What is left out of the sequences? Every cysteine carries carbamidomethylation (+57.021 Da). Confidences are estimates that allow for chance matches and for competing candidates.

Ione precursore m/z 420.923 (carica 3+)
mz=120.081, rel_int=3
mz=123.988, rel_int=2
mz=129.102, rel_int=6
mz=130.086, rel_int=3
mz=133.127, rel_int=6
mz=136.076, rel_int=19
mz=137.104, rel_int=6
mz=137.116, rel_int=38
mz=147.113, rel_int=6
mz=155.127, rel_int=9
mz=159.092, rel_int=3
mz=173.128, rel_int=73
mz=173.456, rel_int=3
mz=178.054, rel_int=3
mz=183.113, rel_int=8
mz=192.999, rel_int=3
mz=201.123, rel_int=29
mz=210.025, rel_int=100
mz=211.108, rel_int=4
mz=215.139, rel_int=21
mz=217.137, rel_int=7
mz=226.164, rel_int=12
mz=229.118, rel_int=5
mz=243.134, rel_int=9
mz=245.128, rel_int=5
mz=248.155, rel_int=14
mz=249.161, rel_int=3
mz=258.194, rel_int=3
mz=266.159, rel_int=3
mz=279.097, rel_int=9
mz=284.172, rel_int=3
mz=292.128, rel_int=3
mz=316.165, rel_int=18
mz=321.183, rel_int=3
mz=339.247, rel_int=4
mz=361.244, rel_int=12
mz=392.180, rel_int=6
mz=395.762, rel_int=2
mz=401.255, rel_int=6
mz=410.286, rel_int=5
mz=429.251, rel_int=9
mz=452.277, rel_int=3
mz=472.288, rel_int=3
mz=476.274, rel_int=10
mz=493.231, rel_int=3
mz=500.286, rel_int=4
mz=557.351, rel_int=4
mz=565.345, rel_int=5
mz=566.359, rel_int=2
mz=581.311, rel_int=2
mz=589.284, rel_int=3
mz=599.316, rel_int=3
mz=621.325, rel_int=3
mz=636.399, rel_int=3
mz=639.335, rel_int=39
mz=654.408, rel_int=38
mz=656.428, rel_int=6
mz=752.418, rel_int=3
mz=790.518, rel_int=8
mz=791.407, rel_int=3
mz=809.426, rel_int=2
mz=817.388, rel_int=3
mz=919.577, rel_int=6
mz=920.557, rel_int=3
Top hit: IEVEK(+8.01)PFAIAK(+8.01) [confident]
Mods: a heavy SILAC label on K5 and a heavy SILAC label on K11
Elemental formula: C47[13C]12H97N9[15N]4O16
Monoisotopic mass: 1259.7460 Da
Source protein: Peptidyl-prolyl cis-trans isomerase B (PPIB, P23284)
Species: Homo sapiens
Precursor neutral mass: 1259.747 Da
Ion assignments:
mz=120.081, rel_int=3, assignment=immonium F
mz=123.988, rel_int=2, assignment=?
mz=129.102, rel_int=6, assignment=?
mz=130.086, rel_int=3, assignment=?
mz=133.127, rel_int=6, assignment=?
mz=136.076, rel_int=19, assignment=?
mz=137.104, rel_int=6, assignment=?
mz=137.116, rel_int=38, assignment=y1-H2O
mz=147.113, rel_int=6, assignment=?
mz=155.127, rel_int=9, assignment=y1
mz=159.092, rel_int=3, assignment=?
mz=173.128, rel_int=73, assignment=?
mz=173.456, rel_int=3, assignment=?
mz=178.054, rel_int=3, assignment=?
mz=183.113, rel_int=8, assignment=?
mz=192.999, rel_int=3, assignment=?
mz=201.123, rel_int=29, assignment=?
mz=210.025, rel_int=100, assignment=?
mz=211.108, rel_int=4, assignment=?
mz=215.139, rel_int=21, assignment=a2
mz=217.137, rel_int=7, assignment=?
mz=226.164, rel_int=12, assignment=y2
mz=229.118, rel_int=5, assignment=?
mz=243.134, rel_int=9, assignment=b2
mz=245.128, rel_int=5, assignment=?
mz=248.155, rel_int=14, assignment=?
mz=249.161, rel_int=3, assignment=?
mz=258.194, rel_int=3, assignment=?
mz=266.159, rel_int=3, assignment=?
mz=279.097, rel_int=9, assignment=?
mz=284.172, rel_int=3, assignment=?
mz=292.128, rel_int=3, assignment=?
mz=316.165, rel_int=18, assignment=?
mz=321.183, rel_int=3, assignment=?
mz=339.247, rel_int=4, assignment=y3
mz=361.244, rel_int=12, assignment=?
mz=392.180, rel_int=6, assignment=?
mz=395.762, rel_int=2, assignment=y7++
mz=401.255, rel_int=6, assignment=?
mz=410.286, rel_int=5, assignment=y4
mz=429.251, rel_int=9, assignment=?
mz=452.277, rel_int=3, assignment=?
mz=472.288, rel_int=3, assignment=?
mz=476.274, rel_int=10, assignment=?
mz=493.231, rel_int=3, assignment=?
mz=500.286, rel_int=4, assignment=?
mz=557.351, rel_int=4, assignment=y5
mz=565.345, rel_int=5, assignment=?
mz=566.359, rel_int=2, assignment=?
mz=581.311, rel_int=2, assignment=?
mz=589.284, rel_int=3, assignment=?
mz=599.316, rel_int=3, assignment=?
mz=621.325, rel_int=3, assignment=?
mz=636.399, rel_int=3, assignment=?
mz=639.335, rel_int=39, assignment=?
mz=654.408, rel_int=38, assignment=y6
mz=656.428, rel_int=6, assignment=?
mz=752.418, rel_int=3, assignment=?
mz=790.518, rel_int=8, assignment=y7
mz=791.407, rel_int=3, assignment=?
mz=809.426, rel_int=2, assignment=?
mz=817.388, rel_int=3, assignment=?
mz=919.577, rel_int=6, assignment=?
mz=920.557, rel_int=3, assignment=?

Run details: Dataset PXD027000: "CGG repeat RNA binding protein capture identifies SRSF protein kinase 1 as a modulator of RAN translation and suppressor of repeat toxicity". Source organism: Homo sapiens. The sample: strain: HEK293T; material: cells; extract: FLAG pull-down of PP7-tagged RNA. Digest: trypsin. Setup: Orbitrap Fusion, HCD.